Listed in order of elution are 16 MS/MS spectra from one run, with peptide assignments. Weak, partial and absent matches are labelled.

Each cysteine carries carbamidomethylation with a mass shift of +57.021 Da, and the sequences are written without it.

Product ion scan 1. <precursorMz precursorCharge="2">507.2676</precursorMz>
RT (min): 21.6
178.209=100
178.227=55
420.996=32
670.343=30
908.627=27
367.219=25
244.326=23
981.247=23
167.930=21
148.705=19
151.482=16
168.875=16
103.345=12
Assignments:
  670.34 y(5)
Assignment: KNTPHFNR
Assignment confidence: toss-up

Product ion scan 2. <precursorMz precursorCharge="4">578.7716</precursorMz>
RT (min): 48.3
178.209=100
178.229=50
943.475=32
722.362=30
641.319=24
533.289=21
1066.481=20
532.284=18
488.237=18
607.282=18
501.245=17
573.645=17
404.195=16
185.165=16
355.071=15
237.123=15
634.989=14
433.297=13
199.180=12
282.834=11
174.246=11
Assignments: none made
Assignment: unknown

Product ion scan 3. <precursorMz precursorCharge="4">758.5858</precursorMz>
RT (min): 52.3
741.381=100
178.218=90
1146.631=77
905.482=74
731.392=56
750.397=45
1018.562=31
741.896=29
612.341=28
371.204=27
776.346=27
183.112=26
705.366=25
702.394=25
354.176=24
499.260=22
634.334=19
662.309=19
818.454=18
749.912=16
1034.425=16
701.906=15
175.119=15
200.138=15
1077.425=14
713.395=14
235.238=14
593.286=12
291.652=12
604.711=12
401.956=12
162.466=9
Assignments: none made
Assignment: unassigned

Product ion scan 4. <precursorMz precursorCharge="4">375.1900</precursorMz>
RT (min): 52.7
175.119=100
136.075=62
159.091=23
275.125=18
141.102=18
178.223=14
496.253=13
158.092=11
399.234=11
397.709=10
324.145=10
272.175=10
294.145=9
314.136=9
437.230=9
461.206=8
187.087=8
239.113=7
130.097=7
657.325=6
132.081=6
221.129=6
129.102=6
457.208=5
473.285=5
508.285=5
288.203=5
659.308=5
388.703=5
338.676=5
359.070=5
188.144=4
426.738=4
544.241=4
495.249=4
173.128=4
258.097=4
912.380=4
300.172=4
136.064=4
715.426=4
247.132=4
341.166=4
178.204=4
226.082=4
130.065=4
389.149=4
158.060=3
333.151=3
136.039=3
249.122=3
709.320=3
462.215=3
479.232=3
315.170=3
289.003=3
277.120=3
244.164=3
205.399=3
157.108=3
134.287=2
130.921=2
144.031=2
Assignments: none made
Assignment: not identified

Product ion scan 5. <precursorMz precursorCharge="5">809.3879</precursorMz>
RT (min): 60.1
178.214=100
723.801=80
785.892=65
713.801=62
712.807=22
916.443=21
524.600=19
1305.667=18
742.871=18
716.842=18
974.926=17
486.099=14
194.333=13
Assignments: none made
Assignment: not identified

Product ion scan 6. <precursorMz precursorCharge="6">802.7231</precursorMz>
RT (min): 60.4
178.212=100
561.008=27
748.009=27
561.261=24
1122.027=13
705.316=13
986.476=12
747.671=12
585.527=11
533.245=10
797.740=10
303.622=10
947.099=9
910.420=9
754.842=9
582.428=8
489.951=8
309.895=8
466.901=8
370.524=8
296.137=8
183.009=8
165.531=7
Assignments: none made
Assignment: unknown

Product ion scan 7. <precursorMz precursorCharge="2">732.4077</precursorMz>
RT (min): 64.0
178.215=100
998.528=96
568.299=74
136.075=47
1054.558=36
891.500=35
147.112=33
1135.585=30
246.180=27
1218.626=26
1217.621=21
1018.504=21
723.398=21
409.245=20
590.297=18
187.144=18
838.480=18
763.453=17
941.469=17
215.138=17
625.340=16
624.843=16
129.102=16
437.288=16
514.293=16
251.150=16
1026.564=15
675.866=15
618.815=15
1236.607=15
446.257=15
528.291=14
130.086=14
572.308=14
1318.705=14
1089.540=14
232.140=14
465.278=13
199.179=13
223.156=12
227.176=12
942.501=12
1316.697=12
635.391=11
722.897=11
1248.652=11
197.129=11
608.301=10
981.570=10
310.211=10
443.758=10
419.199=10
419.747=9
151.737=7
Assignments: none made
Assignment: no confident match

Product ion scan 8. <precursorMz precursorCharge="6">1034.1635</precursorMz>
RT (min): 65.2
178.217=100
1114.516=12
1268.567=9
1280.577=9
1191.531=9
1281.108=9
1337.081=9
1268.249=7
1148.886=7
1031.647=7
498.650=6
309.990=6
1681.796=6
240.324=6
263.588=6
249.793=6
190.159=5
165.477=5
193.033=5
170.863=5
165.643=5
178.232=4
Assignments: none made
Assignment: none found

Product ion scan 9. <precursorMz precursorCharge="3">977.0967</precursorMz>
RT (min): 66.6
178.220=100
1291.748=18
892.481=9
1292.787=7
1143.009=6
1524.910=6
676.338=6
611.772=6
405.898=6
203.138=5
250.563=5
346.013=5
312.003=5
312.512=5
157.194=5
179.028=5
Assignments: none made
Assignment: no confident match

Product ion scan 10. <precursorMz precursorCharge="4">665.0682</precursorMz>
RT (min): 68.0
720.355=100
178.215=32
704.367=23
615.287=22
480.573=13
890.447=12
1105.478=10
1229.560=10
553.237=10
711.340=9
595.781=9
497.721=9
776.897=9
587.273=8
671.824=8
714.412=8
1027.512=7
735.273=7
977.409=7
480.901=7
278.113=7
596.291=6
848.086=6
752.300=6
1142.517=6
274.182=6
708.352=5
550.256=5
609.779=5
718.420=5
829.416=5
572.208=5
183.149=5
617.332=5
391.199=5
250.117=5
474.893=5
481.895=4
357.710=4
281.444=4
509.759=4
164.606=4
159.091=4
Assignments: none made
Assignment: unknown

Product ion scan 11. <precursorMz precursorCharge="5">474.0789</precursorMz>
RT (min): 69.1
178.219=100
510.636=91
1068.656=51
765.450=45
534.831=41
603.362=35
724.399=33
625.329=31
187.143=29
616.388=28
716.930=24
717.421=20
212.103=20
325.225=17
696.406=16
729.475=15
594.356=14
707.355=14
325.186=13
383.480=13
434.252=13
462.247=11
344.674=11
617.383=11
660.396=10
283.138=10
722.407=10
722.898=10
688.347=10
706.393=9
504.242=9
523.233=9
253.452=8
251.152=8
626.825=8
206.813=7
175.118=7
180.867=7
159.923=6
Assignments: none made
Assignment: unknown

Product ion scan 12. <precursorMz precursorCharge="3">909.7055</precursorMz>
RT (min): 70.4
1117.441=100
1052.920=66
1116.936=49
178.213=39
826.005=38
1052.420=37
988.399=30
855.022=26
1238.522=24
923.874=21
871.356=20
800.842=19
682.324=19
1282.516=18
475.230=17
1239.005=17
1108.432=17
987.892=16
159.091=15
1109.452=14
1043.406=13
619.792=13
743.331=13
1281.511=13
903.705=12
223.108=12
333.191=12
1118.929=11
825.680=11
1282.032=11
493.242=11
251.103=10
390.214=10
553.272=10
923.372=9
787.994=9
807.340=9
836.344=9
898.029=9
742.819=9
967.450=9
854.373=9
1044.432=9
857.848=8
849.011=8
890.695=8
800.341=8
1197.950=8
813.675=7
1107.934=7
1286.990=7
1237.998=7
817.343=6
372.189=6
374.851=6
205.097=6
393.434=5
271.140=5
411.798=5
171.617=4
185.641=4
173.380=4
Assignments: none made
Assignment: no confident match

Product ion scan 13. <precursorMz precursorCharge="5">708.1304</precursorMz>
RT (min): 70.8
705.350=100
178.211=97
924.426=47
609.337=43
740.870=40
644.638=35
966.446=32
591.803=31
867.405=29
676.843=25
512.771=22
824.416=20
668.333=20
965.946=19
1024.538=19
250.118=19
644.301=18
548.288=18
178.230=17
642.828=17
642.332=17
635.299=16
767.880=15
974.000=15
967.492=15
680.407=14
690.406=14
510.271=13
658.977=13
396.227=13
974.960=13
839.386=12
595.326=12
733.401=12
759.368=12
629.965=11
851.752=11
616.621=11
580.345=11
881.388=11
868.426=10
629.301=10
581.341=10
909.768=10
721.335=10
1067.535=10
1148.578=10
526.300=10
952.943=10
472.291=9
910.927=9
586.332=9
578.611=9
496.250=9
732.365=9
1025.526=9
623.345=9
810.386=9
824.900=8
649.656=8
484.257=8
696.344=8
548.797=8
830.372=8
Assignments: none made
Assignment: not identified

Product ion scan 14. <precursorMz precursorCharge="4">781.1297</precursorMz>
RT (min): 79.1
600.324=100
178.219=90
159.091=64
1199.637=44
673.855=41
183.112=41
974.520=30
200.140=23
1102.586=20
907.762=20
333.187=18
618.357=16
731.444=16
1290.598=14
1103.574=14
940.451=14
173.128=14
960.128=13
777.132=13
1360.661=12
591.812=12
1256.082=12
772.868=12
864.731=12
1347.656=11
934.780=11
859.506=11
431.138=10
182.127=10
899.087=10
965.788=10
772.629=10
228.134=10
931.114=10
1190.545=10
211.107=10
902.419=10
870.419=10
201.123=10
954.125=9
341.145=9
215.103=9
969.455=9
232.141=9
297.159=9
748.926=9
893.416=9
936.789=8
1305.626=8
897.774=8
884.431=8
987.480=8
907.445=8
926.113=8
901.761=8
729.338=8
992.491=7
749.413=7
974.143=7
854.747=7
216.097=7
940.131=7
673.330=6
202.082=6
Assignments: none made
Assignment: unknown
Several fragments fit a peptide of similar m/z: VDFPQDQLTALTGR, 2+, precursor 780.90. Ions: b(2) 215.10, y(2) 232.14, y(3) 333.19, y(6) 618.36, y(7) 731.44, y(10) 1102.59, y(11) 1199.64

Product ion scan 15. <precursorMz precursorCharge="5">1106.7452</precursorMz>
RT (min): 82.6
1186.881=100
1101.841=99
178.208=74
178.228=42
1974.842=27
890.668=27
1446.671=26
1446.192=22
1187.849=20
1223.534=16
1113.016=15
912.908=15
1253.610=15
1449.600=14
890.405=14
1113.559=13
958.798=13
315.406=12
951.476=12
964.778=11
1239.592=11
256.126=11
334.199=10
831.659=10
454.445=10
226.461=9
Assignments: none made
Assignment: none found

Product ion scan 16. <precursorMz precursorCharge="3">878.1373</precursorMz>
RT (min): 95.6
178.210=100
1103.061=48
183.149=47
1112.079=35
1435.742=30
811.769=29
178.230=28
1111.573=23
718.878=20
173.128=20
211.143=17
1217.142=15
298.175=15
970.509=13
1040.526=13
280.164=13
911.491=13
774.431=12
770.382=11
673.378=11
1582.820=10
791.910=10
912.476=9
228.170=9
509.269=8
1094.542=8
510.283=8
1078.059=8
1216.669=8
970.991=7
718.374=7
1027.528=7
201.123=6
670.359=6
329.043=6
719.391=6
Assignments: none made
Assignment: no reliable match

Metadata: Derived from Homo sapiens. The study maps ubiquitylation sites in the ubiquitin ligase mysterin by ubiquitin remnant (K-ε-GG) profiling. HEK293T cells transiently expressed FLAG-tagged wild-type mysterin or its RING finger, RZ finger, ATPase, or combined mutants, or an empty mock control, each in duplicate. Experimental condition: strain: HEK293T; material: cells; genotype: mysterin ATPase mutant (K2426A/K2775A) overexpression; extract: K-ε-GG ubiquitin remnant peptide enrichment. Proteolysis: trypsin. Precursors were fragmented using HCD; instrument: Orbitrap Fusion Lumos.